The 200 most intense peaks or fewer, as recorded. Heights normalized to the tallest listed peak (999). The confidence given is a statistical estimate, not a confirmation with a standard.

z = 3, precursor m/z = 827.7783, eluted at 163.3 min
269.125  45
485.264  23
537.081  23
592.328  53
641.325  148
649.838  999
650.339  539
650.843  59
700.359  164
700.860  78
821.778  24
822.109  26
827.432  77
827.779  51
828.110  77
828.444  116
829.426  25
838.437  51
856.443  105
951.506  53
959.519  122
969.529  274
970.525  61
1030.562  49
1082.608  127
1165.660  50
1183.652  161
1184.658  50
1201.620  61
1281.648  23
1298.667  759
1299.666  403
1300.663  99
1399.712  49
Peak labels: 649.84 y12++, 1298.67 y12, 650.34 y12++ 13C, 1299.67 y12 13C, 969.53 b9, 700.36 y13++, 1183.65 b11, 641.33 y12-NH3++, 1082.61 b10, 959.52 y8, 828.44 a8, 856.44 b8, 1300.66 y12 13C2, 700.86 y13++ 13C, 828.11 precursor+++ 13C, 1201.62 y11, 970.53 b9 13C, 650.84 y12++ 13C2, 951.51 b9-H2O, 592.33 b11++, 827.78 precursor+++, 838.44 b8-H2O, 1165.66 b11-H2O, 1184.66 b11 13C, 1399.71 y13, 1030.56 y9, 269.13 int PGN, 822.11 precursor-H2O+++ 13C, 821.78 precursor-H2O+++, 485.26 b9++, 1281.65 y12-NH3
Assignment: EAGEKLIDLLTPGNANAEEQLKK, 90%
Modified residues: none
Calculated monoisotopic mass: 2480.3122 Da
Error: +0.3 ppm
Share of listed intensity explained: 98%
Bond coverage: 7 of 22
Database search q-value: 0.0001
From protein: Potassium binding protein Kbp (ygaU, Q88R76)
Organism: Pseudomonas putida

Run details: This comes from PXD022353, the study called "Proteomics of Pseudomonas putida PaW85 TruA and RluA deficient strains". Organism: Pseudomonas putida KT2440. Protein cleavage by trypsin. The spectra were recorded on LTQ Orbitrap XL.